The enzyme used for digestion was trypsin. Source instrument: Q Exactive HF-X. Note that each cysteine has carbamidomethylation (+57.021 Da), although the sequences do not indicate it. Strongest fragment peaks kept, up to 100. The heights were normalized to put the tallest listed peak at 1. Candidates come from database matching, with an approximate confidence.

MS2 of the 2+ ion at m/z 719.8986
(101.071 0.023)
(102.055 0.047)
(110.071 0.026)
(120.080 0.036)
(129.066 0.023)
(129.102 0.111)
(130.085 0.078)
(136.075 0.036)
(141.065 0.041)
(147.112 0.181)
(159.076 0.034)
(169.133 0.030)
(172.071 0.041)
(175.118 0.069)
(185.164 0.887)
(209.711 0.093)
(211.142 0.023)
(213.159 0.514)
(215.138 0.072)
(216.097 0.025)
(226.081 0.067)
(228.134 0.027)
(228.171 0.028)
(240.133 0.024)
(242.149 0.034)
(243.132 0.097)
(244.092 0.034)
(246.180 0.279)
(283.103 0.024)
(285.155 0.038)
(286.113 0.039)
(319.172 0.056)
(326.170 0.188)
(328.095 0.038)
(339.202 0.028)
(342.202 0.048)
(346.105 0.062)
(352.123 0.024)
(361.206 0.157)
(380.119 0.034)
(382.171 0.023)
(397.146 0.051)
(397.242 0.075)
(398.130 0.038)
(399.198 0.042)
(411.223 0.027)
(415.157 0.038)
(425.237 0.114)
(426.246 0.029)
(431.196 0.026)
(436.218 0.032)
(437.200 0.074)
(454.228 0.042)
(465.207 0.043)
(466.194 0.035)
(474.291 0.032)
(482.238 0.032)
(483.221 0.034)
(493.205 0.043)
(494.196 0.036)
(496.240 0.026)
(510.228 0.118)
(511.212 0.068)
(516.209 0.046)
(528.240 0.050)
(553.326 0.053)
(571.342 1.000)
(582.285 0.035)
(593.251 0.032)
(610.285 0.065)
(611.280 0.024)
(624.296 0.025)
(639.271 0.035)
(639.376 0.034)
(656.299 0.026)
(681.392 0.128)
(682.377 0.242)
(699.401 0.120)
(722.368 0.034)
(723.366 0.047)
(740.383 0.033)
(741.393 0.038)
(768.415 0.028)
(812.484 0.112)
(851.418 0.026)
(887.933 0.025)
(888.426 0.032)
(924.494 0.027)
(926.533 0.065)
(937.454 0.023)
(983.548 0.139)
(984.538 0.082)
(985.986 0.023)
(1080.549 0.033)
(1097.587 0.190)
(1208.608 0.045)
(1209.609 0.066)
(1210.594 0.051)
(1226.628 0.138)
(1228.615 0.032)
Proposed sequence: VLENGNIQPLDVK
Probability correct: 99%
PTMs: none | Calculated mass: 1437.7827 Da | Error: -0.1 ppm | Explained intensity: 73% | Bond coverage: 11 of 12 | Neutral mass: 1437.783 Da
Ion assignments:
m/z 101.07: imm Q
m/z 102.06: imm E
m/z 129.10: y1-H2O
m/z 130.09: y1-NH3
m/z 147.11: y1
m/z 172.07: NG internal
m/z 185.16: a2
m/z 211.14: PL internal
m/z 213.16: b2
m/z 215.14: LE-CO internal
m/z 216.10: EN-CO internal
m/z 226.08: EN-H2O internal
m/z 228.13: NI internal
m/z 228.17: y2-H2O
m/z 242.15: IQ internal
m/z 243.13: LE internal
m/z 244.09: EN internal
m/z 246.18: y2
m/z 285.16: GNI internal
m/z 286.11: NGN internal
m/z 326.17: PLD internal
m/z 339.20: IQP internal
m/z 342.20: b3
m/z 361.21: y3
m/z 399.20: NGNI internal
m/z 415.16: ENGN internal
m/z 425.24: PLDV internal
m/z 454.23: QPLD internal
m/z 474.29: y4
m/z 496.24: b5-NH3
m/z 553.33: y5-H2O
m/z 571.34: y5
m/z 610.29: b6-NH3
m/z 681.39: y6-H2O
m/z 682.38: y6-NH3
m/z 699.40: y6
m/z 723.37: b7-NH3
m/z 740.38: b7
m/z 812.48: y7
m/z 851.42: b8-NH3
m/z 926.53: y8
m/z 983.55: y9
m/z 1097.59: y10
m/z 1208.61: y11-H2O
m/z 1209.61: y11-NH3
m/z 1226.63: y11